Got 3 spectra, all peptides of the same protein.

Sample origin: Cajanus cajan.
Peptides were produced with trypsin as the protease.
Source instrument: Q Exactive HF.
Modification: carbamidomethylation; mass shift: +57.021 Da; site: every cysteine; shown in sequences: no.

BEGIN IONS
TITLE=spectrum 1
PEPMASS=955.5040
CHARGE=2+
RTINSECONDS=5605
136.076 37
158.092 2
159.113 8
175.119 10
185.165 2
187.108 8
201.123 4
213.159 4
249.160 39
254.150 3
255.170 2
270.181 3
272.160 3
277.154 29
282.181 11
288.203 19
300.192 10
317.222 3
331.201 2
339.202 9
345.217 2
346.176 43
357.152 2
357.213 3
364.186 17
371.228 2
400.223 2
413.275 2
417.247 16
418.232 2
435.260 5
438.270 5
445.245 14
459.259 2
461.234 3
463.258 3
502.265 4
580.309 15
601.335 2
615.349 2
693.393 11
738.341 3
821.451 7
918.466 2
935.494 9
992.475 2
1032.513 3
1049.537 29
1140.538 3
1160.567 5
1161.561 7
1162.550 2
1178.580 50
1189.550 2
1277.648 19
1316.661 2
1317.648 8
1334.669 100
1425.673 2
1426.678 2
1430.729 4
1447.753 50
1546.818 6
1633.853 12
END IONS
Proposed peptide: YLSVLGVENNQLYELR
Estimated confidence: 99%
Fragment annotation:
136.076 imm(Y)
158.092 y1-NH3
159.113 int(SV-CO)
175.119 y1
185.165 int(VL-CO)
187.108 int(SV)
201.123 int(LS)
213.159 int(VL)
249.160 a2
270.181 int(VLG)
277.154 b2
282.181 int(LSV-H2O)
288.203 y2
300.192 int(LSV)
346.176 b3-H2O
357.152 int(NNQ)
357.213 int(SVLG)
364.186 b3
400.223 y3-NH3
413.275 int(LSVL)
417.247 y3
435.260 a4
445.245 b4-H2O
463.258 b4
580.309 y4
615.349 b6-H2O
693.393 y5
821.451 y6
918.466 y7-NH3
935.494 y7
1032.513 y8-NH3
1049.537 y8
1160.567 y9-H2O
1161.561 y9-NH3
1178.580 y9
1277.648 y10
1316.661 y11-H2O
1317.648 y11-NH3
1334.669 y11
1430.729 y12-NH3
1447.753 y12
1546.818 y13
1633.853 y14

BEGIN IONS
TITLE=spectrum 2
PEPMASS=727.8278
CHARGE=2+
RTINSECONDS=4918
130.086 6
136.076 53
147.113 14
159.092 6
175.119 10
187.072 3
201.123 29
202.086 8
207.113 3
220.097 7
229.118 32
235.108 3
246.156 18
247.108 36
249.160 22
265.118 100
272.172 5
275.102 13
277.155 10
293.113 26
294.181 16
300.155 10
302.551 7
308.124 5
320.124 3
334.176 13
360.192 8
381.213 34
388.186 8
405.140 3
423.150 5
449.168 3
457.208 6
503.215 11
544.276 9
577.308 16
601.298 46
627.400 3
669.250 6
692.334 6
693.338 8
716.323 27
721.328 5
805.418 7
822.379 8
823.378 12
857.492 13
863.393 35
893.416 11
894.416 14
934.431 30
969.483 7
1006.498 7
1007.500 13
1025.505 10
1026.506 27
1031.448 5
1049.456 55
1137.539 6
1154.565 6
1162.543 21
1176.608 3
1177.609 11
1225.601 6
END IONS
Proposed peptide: EYIDAFDGYSFK
Estimated confidence: 99%
Fragment annotation:
130.086 y1-NH3
136.076 imm(Y)
147.113 y1
187.072 int(DA)
201.123 int(ID-CO)
207.113 int(SF-CO)
229.118 int(ID)
235.108 int(SF)
265.118 a2
275.102 b2-H2O
277.155 y2-NH3
293.113 b2
294.181 y2
300.155 int(IDA)
308.124 int(GYS)
320.124 int(FDG)
381.213 y3
388.186 b3-H2O
423.150 int(DGYS)
449.168 int(DAFD)
503.215 b4-H2O
544.276 y4
601.298 y5
716.323 y6
863.393 y7
934.431 y8
1031.448 y9-H2O
1049.456 y9
1162.543 y10
Another precursor seems to contribute: YLGLLATGMTADAR/2 at m/z 726.88, with y1 175.119, y2 246.156, b3 334.176, y7 721.328, y8 822.379, y9 893.416, y10 1006.498, y12 1176.608

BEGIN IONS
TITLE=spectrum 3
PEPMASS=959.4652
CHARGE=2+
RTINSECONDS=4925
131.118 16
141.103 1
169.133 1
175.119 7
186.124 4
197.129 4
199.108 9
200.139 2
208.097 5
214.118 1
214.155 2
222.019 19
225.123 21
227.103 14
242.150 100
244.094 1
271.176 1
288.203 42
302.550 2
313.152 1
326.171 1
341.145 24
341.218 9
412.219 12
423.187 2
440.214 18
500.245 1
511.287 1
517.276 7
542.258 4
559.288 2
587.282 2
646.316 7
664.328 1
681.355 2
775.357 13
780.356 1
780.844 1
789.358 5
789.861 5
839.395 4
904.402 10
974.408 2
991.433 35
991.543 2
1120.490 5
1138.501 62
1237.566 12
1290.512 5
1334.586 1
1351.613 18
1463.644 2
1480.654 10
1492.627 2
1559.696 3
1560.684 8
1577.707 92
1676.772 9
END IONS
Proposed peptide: LQVPENVFSEEENDLR
Estimated confidence: 99%
Fragment annotation:
169.133 int(VP-CO)
175.119 y1
186.124 int(NV-CO)
197.129 int(VP)
199.108 int(PE-CO)
214.118 int(NV)
214.155 a2
225.123 b2-NH3
227.103 int(PE)
242.150 b2
244.094 int(EN)
271.176 y2-NH3
288.203 y2
326.171 int(VPE)
341.145 int(PEN)
341.218 b3
440.214 int(VPEN)
500.245 y4-NH3
517.276 y4
587.282 int(PENVF)
646.316 y5
664.328 b6-NH3
681.355 b6
775.357 y6
780.356 y13-H2O 2+
780.844 y13-NH3 2+
789.358 y13 2+
789.861 y13 2+ iso1
904.402 y7
974.408 y8-NH3
991.433 y8
1120.490 y9-H2O
1138.501 y9
1237.566 y10
1334.586 y11-NH3
1351.613 y11
1480.654 y12
1559.696 y13-H2O
1560.684 y13-NH3
1577.707 y13
1676.772 y14

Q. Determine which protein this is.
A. PsbP C-terminal domain-containing protein (KK1_010571, A0A151TWA7).

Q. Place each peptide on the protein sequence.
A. EYIDAFDGYSFK (26-37), YLSVLGVENNQLYELR (160-175), LQVPENVFSEEENDLR (176-191).

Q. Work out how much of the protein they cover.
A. 44 of 204 amino acid residues (22%).